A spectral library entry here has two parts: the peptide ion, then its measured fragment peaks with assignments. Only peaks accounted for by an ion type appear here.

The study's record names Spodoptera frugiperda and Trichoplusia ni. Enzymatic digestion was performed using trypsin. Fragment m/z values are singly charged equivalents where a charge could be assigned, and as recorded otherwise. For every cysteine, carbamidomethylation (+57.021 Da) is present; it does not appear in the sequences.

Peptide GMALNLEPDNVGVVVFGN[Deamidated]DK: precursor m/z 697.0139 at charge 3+
120.080|3 [imm. F]
129.102|13 [y1-H2O]
147.113|7 [y1]
161.074|7 [a2]
171.149|14 [internal-VV-CO]
189.069|8 [b2]
199.108|6 [internal-EP-CO]
199.145|7 [internal-VV]
213.087|7 [internal-PD]
227.101|5 [internal-EP]
228.134|5 [internal-LN]
243.134|4 [internal-LE]
256.164|6 [internal-VGV]
260.107|22 [b3]
262.139|26 [y2]
327.131|16 [internal-PDN]
373.190|4 [b4]
377.168|14 [y3]
426.197|5 [internal-PDNV]
434.188|31 [y4]
581.258|70 [y5]
583.290|6 [b6-NH3]
600.320|5 [b6]
680.326|51 [y6]
779.395|65 [y7]
878.456|5 [y8]
935.489|100 [y9]
1038.468|5 [b10-NH3]
1055.478|18 [b10]
Assignment confidence: near certain

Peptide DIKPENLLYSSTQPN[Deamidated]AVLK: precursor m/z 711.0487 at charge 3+
129.103|20 [y1-H2O]
136.076|87 [imm. Y]
147.113|12 [y1]
201.123|7 [a2]
260.198|12 [y2]
430.304|16 [y4]
567.315|5 [internal-PENLL]
642.382|100 [y6]
697.353|22 [b6]
705.372|6 [prec-NH3(3+)]
753.414|13 [y7-NH3]
810.438|51 [b7]
923.521|37 [b8]
1027.544|5 [y10-H2O]
1045.545|24 [y10]
1086.596|6 [b9]
1208.607|12 [y11]
Assignment confidence: near certain

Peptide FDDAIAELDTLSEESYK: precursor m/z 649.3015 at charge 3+
120.081|26 [imm. F]
136.076|8 [imm. Y]
147.113|6 [y1]
201.088|7 [internal-AE]
201.123|4 [internal-LS]
217.082|5 [internal-DT]
229.117|7 [internal-LD]
235.107|8 [a2]
243.133|4 [internal-EL]
263.105|5 [b2]
302.098|5 [internal-DDA]
310.176|5 [y2]
378.129|14 [b3]
397.210|6 [y3]
449.170|18 [b4]
633.292|6 [b6]
655.284|6 [y5]
742.325|100 [y6]
762.326|6 [b7]
855.411|24 [y7]
956.464|14 [y8]
1053.465|6 [y9-H2O]
1071.481|26 [y9]
Assignment confidence: near certain